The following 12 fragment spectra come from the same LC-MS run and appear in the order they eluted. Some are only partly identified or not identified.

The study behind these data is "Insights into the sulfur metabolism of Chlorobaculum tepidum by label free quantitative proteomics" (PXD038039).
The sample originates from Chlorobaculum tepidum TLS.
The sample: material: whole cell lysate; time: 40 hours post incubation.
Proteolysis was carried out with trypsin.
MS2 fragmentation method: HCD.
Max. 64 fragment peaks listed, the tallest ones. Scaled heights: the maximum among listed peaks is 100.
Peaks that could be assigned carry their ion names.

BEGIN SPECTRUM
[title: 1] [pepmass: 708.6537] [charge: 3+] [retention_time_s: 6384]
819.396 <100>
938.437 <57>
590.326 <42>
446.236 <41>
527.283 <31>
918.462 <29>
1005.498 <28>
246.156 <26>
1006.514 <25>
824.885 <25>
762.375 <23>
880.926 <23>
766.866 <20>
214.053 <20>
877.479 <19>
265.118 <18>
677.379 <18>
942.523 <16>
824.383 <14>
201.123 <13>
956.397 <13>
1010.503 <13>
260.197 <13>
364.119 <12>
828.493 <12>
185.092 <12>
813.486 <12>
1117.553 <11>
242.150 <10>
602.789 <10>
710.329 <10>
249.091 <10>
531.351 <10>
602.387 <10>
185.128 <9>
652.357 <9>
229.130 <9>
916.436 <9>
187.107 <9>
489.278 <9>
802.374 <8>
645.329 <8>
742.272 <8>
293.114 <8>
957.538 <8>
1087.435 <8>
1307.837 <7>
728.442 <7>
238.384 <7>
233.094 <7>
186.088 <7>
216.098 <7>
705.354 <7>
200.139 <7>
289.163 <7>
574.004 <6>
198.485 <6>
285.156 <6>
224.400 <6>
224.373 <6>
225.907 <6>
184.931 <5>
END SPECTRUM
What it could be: no peptide assigned

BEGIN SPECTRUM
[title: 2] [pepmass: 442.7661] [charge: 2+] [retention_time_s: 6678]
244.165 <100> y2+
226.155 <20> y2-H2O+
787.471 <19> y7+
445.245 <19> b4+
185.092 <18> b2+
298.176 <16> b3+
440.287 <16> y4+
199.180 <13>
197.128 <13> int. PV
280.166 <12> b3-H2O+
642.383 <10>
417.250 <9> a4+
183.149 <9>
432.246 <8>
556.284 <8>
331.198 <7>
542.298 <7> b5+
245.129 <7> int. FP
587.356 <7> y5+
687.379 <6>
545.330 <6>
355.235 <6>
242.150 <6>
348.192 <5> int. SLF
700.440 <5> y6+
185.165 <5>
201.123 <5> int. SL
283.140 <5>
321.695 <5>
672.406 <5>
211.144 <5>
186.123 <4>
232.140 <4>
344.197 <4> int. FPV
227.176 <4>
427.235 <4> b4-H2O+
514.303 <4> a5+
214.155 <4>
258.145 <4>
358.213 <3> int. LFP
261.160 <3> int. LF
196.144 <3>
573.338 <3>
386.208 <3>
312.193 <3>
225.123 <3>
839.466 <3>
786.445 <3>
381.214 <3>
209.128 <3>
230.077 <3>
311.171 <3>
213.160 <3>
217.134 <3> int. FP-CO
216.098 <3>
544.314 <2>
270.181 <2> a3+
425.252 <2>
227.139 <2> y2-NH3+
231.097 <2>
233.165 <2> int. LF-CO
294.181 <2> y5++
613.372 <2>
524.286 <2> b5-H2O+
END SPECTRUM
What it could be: {"PSLFPVPK": "99%"}
Calculated mass: 883.5167 Da; Precursor mass error: +1.0 ppm; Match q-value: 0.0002

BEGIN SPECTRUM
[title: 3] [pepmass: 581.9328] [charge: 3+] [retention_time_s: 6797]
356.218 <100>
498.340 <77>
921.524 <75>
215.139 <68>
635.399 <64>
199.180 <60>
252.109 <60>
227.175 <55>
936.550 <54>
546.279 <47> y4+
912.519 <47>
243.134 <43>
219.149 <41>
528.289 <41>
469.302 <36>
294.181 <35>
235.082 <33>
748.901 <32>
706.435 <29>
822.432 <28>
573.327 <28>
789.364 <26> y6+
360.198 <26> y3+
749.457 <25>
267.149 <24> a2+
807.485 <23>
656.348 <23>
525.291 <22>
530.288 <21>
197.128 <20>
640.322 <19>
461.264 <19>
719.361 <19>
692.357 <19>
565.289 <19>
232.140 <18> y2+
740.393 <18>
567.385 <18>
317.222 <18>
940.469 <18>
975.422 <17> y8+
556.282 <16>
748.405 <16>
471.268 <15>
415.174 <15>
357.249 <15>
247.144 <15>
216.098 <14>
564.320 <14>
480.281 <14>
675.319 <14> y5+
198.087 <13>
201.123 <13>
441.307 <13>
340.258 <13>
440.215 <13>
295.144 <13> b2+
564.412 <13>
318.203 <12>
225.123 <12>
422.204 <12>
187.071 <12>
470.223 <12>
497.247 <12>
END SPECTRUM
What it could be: {"FFASDSLGENEWQGR at M+1": "90%"}
Calculated mass: 1741.7696 Da; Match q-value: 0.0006

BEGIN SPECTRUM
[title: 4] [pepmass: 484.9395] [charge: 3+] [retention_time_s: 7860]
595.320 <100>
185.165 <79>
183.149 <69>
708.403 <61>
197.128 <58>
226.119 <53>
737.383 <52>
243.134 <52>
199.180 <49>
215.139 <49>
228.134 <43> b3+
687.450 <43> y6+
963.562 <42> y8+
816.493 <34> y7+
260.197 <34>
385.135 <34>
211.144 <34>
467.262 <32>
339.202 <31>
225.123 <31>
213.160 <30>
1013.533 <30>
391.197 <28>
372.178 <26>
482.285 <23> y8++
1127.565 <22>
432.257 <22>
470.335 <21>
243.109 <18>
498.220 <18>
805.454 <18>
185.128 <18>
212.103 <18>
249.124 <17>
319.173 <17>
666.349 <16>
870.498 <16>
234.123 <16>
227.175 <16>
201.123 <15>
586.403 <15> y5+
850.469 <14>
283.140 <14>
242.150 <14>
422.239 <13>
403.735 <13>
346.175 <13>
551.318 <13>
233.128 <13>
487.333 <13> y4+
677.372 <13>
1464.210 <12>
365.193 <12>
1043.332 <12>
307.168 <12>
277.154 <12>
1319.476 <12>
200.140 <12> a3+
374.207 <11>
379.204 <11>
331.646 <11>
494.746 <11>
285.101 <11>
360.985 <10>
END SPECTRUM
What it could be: {"VGANFFETVKAIR at M+1": "90%"}
Calculated mass: 1450.7932 Da; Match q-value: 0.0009

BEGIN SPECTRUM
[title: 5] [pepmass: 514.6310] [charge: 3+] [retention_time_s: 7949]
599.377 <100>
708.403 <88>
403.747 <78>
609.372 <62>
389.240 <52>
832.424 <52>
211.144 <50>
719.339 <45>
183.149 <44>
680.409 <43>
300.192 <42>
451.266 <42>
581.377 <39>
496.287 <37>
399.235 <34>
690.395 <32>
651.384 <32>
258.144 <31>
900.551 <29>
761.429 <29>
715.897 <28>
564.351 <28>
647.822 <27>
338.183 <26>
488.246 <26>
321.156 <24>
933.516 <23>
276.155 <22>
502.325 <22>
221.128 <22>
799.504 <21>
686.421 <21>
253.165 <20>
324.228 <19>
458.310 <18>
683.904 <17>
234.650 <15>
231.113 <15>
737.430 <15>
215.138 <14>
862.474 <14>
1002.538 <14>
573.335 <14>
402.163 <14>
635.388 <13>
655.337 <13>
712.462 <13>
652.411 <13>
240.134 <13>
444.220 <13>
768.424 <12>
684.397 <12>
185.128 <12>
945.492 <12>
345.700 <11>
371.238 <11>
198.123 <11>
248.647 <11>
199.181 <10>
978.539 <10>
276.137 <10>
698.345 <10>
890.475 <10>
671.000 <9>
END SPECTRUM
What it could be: no reliable match

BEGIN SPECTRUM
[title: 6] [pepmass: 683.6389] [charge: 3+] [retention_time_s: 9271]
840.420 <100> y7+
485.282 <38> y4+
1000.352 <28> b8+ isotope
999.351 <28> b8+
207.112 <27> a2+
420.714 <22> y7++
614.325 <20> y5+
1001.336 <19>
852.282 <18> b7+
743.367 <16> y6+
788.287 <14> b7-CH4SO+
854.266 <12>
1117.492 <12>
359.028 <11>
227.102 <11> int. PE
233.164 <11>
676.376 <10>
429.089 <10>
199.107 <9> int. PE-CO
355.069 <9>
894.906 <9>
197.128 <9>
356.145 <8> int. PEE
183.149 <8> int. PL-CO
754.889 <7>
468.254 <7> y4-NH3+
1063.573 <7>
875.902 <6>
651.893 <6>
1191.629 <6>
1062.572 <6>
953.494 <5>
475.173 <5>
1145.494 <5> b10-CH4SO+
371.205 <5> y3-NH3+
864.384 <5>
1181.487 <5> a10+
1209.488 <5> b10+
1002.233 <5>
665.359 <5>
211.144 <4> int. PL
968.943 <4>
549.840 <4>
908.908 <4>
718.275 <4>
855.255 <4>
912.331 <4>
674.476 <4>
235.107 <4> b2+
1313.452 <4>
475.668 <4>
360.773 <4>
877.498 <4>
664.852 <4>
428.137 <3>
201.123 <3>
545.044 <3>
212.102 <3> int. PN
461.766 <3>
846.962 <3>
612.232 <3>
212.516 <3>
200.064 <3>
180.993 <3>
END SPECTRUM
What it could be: {"SFGEM[Oxidation]FDFPLPEEPNVR with a sodium ion in place of a proton (+21.982 Da) (unlocalised)": "90%"}

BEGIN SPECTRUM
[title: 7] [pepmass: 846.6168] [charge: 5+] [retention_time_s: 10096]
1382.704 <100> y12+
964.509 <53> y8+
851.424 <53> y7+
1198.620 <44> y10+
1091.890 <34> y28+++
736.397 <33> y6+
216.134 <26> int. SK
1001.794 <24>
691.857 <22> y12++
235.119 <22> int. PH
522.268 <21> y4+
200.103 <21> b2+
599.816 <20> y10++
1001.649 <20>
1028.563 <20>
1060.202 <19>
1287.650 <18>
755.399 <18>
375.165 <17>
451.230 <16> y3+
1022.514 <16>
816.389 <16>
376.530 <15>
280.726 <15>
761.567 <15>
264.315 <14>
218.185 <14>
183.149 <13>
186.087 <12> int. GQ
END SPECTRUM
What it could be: {"QAGYTGQM[Oxidation]TPLEEGVRDYVQNYLSKPSPHLDTLAFER at M+2": "85%"}
Calculated mass: 4226.0379 Da; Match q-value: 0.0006

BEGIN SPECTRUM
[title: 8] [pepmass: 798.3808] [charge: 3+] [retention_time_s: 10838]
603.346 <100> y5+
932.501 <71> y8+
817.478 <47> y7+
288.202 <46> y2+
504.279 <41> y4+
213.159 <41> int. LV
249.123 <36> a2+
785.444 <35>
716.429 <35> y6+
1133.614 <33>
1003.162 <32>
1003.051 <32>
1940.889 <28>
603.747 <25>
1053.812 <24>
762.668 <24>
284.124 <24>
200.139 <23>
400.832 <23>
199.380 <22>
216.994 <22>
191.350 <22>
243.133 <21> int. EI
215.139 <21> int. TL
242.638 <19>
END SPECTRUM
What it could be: {"EFTFGGEDETFSIDTLVSEIR at M+1": "90%"}
Calculated mass: 2391.1118 Da; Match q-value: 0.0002

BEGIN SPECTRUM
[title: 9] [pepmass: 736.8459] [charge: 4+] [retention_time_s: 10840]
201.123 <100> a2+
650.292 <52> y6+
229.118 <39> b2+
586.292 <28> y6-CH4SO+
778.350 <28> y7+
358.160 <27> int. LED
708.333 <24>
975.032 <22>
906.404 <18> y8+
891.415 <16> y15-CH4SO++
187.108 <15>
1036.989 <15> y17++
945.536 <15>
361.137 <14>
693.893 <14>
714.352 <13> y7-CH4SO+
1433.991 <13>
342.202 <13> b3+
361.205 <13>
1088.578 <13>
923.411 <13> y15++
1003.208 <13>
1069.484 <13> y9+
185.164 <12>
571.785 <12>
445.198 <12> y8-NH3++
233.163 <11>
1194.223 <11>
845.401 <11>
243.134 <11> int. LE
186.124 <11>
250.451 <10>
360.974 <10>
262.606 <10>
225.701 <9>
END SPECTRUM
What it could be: {"DILEDVADNLFNRDPFYQQGGDM[Oxidation]VR at M+1": "90%"}
Calculated mass: 2942.3505 Da; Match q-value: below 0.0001

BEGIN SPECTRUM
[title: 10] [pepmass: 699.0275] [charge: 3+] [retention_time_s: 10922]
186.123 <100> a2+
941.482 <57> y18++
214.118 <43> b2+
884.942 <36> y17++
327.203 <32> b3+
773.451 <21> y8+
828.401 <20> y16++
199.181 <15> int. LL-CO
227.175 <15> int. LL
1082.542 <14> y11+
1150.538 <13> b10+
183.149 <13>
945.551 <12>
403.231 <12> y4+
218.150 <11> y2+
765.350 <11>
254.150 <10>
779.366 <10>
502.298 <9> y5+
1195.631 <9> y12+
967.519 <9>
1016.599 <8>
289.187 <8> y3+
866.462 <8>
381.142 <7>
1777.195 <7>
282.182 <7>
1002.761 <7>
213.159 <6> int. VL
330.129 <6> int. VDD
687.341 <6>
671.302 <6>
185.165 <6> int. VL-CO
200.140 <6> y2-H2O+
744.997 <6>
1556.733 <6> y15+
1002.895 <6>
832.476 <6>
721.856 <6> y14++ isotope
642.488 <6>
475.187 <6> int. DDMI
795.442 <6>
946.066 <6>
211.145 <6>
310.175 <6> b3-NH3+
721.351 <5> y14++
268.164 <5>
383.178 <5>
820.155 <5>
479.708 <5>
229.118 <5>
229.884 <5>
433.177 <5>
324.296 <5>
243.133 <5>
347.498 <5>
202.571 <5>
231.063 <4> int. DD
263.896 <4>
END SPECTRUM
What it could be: {"NVLLVDDMIDTAGTIVNAAK and a sodium ion in place of a proton (+21.982 Da), position not fixed by the fragments": "90%"}

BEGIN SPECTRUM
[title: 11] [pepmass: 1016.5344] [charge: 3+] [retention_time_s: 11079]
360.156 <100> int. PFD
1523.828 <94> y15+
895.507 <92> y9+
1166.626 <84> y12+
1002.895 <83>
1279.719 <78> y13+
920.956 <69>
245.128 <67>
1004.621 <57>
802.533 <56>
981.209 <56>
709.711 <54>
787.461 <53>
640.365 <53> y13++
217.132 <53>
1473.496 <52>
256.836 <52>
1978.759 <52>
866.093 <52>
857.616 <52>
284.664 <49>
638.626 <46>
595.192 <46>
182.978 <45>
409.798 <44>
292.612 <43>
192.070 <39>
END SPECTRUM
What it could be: {"GIFEPFDVEKFGGVPFLGVDGISIVGHGR at M+2": "60%"}

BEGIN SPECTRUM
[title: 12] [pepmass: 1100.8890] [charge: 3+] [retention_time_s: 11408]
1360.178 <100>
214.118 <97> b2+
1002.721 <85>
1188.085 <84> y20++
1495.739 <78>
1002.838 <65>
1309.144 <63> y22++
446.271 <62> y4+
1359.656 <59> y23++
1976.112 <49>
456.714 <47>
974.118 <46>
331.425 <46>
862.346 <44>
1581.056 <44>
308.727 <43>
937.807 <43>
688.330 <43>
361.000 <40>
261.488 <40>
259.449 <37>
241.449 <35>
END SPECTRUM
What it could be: {"VNVGNVTLEPQFLSVLTNSDIWYQDITGR and a sodium ion in place of a proton (+21.982 Da), position not fixed by the fragments": "40%"}